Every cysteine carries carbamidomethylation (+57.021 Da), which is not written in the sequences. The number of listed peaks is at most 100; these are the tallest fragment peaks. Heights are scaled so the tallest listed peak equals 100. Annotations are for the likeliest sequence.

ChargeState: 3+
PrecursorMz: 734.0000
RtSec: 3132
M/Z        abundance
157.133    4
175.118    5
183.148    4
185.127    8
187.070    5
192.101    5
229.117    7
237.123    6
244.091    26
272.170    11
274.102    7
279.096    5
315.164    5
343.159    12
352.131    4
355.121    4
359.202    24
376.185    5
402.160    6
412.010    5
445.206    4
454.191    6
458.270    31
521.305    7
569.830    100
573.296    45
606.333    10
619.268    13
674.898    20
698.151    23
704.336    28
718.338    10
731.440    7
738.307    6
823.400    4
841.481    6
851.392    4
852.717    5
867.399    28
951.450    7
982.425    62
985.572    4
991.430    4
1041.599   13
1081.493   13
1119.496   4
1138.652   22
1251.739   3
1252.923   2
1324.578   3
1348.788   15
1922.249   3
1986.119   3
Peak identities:
175.118: y1
187.070: internal GE
229.117: internal EV
244.091: b3
272.170: y2
274.102: internal SAD
279.096: internal DY
315.164: a4
343.159: b4
359.202: y3
376.185: internal VEF
402.160: internal SADQ
454.191: b5-H2O
458.270: y4
573.296: y5
619.268: b6
704.336: y6
718.338: b7
867.399: y7
982.425: y8
991.430: b10
1081.493: y9
1119.496: b11
1324.578: y11
Sequence: GGEVEFVSADQVDYMDVSPR (0.99)
Mods: none
Chemical formula: C94H142N24O35S
Calculated monoisotopic mass: 2198.9790 Da
Protein match: DNA-directed RNA polymerase subunit beta (rpoB, P60281)
Species: Mycolicibacterium smegmatis
Neutral mass: 2198.978 Da

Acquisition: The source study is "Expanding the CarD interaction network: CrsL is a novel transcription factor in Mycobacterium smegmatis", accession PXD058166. Organism: Mycolicibacterium smegmatis. Conditions of this sample: material: cells; genotype: CarD-FLAG; treatment: anhydrotetracycline induction; dose: 1 ng/mL anhydrotetracycline; time: stationary phase (24 h); medium: Middlebrook 7H9 with 0.2% glycerol and 0.05% Tween 80; extract: anti-FLAG immunoprecipitation eluate. Enzyme: trypsin. Data were collected with HCD fragmentation on Orbitrap Fusion Lumos.